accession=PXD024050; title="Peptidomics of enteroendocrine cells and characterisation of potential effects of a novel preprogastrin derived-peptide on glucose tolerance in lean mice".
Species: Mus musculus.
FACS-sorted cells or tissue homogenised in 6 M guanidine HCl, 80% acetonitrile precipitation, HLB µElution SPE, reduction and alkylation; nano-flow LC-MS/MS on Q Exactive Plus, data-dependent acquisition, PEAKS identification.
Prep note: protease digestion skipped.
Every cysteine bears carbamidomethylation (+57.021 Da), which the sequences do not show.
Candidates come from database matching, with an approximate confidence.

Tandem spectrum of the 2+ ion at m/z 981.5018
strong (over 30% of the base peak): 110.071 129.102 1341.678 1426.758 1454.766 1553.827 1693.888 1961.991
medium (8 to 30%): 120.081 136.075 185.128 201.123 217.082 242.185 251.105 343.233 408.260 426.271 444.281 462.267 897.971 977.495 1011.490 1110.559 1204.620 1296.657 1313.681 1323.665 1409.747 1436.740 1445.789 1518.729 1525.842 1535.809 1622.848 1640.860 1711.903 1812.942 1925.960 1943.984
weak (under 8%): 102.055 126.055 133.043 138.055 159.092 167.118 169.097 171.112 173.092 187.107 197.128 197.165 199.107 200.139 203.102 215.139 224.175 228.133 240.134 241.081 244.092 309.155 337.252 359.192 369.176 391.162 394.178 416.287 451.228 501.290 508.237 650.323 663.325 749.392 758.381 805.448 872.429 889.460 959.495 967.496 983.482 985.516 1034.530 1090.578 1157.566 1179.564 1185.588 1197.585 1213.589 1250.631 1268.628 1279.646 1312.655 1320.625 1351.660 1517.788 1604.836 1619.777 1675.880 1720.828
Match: KLTTPTYGDLNHLVSATM
P(correct): 0.99
Chemical formula: C86H140N22O28S | Calculated monoisotopic mass: 1960.9928 Da | Explained intensity: 67% | Bonds covered: 14 of 17 | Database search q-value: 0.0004
Explained peaks:
mz,ion
251.105,y_2
508.237,y_5
758.381,y_7
872.429,y_8
985.516,y_9
1157.566,y_11
1320.625,y_12
1518.729,y_14
1619.777,y_15
1720.828,y_16
242.185,b_2
343.233,b_3
444.281,b_4
805.448,b_7
977.495,b_9
1090.578,b_10
1204.620,b_11
1341.678,b_12
1454.766,b_13
1553.827,b_14
1640.860,b_15
1711.903,b_16
1812.942,b_17
391.162,y_4-H2O
967.496,y_9-H2O
224.175,b_2-H2O
426.271,b_4-H2O
959.495,b_9-H2O
1323.665,b_12-H2O
1436.740,b_13-H2O
1535.809,b_14-H2O
1622.848,b_15-H2O
1693.888,b_16-H2O
897.971,b_17-H2O^2
416.287,a_4
1313.681,a_12
1525.842,a_14
1961.991,p
169.097,int(VS-H2O)
171.112,int(TP-CO)
173.092,int(AT)
187.107,int(VS)
197.128,int(LT-H2O)
199.107,int(TP)
200.139,int(LN-CO)
203.102,int(TT)
215.139,int(LT)
228.133,int(LN)
359.192,int(VSAT)
110.071,H immonium
136.075,Y immonium